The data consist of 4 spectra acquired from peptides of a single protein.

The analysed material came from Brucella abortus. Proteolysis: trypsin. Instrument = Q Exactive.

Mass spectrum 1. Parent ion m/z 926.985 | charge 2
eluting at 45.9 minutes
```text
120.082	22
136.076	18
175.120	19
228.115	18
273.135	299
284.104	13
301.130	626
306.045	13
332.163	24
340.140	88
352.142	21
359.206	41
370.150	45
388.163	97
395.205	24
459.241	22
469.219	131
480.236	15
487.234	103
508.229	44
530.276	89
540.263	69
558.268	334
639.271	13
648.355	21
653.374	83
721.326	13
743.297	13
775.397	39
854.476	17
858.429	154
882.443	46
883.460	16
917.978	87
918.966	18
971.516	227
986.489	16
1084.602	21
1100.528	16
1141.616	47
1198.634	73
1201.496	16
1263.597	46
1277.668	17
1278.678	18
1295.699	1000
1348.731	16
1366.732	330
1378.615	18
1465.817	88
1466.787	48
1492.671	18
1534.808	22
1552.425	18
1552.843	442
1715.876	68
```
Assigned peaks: 1295.699: y13, 301.130: b2, 1552.843: y16, 558.268: b5, 1366.732: y14, 273.135: a2, 971.516: y9, 469.219: b4-H2O, 487.234: b4, 388.163: b3, 530.276: a5, 1465.817: y15, 917.978: parent-H2O(2+), 1198.634: y12, 540.263: b5-H2O, 1715.876: y17, 1141.616: y11, 882.443: b9, 370.150: b3-H2O, 359.206: y3, 775.397: y7, 1534.808: y16-H2O, 1084.602: y10, 648.355: y13(2+), 175.120: y1, 1278.678: y13-NH3, 136.076: imm Y, 1277.668: y13-H2O, 1348.731: y14-H2O
Best candidate: HYSVAPGGLPVSESLPSR [0.99]
Likely also present: ITFNDYNQPNETLER [z=2] - 858.429: y7, 986.489: y8, 1263.597: y10, 1492.671: y12

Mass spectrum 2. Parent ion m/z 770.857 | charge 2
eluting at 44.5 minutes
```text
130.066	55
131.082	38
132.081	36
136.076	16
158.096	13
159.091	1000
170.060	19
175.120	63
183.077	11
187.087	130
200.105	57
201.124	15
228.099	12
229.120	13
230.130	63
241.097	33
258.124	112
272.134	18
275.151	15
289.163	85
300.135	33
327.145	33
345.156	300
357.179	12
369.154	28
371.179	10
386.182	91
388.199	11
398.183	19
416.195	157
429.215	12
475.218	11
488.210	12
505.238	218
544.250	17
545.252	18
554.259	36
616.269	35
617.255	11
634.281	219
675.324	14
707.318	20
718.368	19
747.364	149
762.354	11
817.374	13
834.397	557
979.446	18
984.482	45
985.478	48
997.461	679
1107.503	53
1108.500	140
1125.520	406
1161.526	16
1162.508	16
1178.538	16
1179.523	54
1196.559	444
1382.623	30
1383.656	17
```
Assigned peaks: 159.091: imm W, 997.461: y8, 834.397: y7, 1196.559: y10, 1125.520: y9, 345.156: b3, 634.281: y5, 505.238: y4, 416.195: b4, 747.364: y6, 1108.500: y9-NH3, 258.124: int. AW, 386.182: int. WAQ, 289.163: y2, 175.120: y1, 230.130: int. AW-CO, 200.105: int. AQ, 1179.523: y10-NH3, 1107.503: y9-H2O, 131.082: a2, 554.259: y9-H2O(2+), 616.269: y5-H2O, 327.145: b3-H2O, 707.318: b6, 398.183: b4-H2O, 272.134: y2-NH3, 979.446: y8-H2O, 544.250: b5, 1178.538: y10-H2O, 136.076: imm Y, 201.124: int. SI, 817.374: y7-NH3, 488.210: y4-NH3, 388.199: a4, 617.255: y5-NH3
Best candidate: SAWAQYSIESENR [0.99]

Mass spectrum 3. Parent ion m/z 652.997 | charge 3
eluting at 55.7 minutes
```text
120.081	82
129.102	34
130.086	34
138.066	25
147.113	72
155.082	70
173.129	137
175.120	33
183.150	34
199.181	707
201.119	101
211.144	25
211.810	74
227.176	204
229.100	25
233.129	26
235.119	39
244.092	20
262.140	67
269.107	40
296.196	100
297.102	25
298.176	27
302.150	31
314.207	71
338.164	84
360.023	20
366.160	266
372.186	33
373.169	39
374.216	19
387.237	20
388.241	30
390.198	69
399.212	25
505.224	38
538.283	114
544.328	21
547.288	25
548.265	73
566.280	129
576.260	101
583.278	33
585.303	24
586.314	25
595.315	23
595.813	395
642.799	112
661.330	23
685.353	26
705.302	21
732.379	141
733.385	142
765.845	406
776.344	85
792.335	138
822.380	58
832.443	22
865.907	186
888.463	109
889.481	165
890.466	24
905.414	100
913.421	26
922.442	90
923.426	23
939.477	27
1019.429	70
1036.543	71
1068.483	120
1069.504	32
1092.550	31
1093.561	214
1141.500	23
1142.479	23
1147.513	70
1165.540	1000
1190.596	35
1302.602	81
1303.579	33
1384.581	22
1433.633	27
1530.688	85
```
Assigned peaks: 1165.540: y10, 199.181: a2, 765.845: y13(2+), 366.160: int. PMH, 227.176: b2, 865.907: y15(2+), 889.481: b8, 792.335: y7, 1068.483: y9, 642.799: y11-H2O(2+), 576.260: y5, 905.414: y8, 296.196: b3-H2O, 922.442: y16(2+), 1530.688: y13, 1302.602: y11, 147.113: y1, 314.207: b3, 1147.513: y10-H2O, 390.198: y3, 262.140: y2, 822.380: y14(2+), 269.107: int. MH, 373.169: y3-NH3, 235.119: int. HP, 505.224: y4, 129.102: y1-H2O, 130.086: y1-NH3, 372.186: y3-H2O, 583.278: y10(2+), 298.176: int. SLP, 1433.633: y12, 229.100: int. PM, 705.302: y6, 244.092: int. DQ
Best candidate: ILSLPMHPYLSEADQDK [0.99]
Likely also present: LPGFGVFSVSHR [z=2] - 175.120: y1, 211.144: b2, 399.212: y3, 732.379: y6, 888.463: y8, 1092.550: y10

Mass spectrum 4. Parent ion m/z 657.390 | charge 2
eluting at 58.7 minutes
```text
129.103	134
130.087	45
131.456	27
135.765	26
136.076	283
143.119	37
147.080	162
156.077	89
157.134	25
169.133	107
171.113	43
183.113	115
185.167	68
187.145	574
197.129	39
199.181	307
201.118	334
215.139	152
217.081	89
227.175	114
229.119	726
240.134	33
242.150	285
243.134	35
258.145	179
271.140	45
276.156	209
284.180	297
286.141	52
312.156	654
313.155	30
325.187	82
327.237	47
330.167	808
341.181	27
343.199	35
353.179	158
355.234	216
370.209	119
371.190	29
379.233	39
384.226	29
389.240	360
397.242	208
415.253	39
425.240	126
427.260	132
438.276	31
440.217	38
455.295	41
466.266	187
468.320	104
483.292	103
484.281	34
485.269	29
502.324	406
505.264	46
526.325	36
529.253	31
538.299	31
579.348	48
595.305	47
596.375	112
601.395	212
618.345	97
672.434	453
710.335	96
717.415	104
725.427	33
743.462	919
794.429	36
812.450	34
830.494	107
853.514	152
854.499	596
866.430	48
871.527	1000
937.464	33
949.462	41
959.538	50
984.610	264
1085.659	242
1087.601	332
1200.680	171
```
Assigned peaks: 871.527: y8, 743.462: y7, 330.167: b3, 229.119: b2, 312.156: b3-H2O, 854.499: y8-NH3, 187.145: int. TI-CO, 672.434: y6, 502.324: y4, 389.240: y3, 242.150: int. IQ, 984.610: y9, 1085.659: y10, 601.395: y5, 276.156: y2, 258.145: y2-H2O, 1200.680: y11, 215.139: int. TI, 853.514: y8-H2O, 129.103: y1-H2O, 427.260: y8-H2O(2+), 425.240: b4-H2O, 370.209: int. QAAV, 217.081: int. DT, 325.187: int. TIQ-H2O, 130.087: y1-NH3, 271.140: int. QAA, 171.113: int. AV, 197.129: int. TI-H2O, 143.119: int. AV-CO, 343.199: int. TIQ, 243.134: int. LE, 812.450: b8, 384.226: int. IQAA
Best candidate: LDTIQAAVLLEK [0.99]
Likely also present: LLGAELVLTEGAK [z=2] - 227.175: b2, 355.234: b4, 484.281: b5, 505.264: y5, 618.345: y6, 717.415: y7, 830.494: y8, 959.538: y9, 1087.601: y11

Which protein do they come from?
DegT/DnrJ/EryC1/StrS family protein (BruAb1_1588, Q57BS1).

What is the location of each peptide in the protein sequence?
LDTIQAAVLLEK (237-248), SAWAQYSIESENR (285-297), HYSVAPGGLPVSESLPSR (327-344), ILSLPMHPYLSEADQDK (345-361).

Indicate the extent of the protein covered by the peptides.
Of the 374 residues in the protein, the peptides cover 60, or 16%.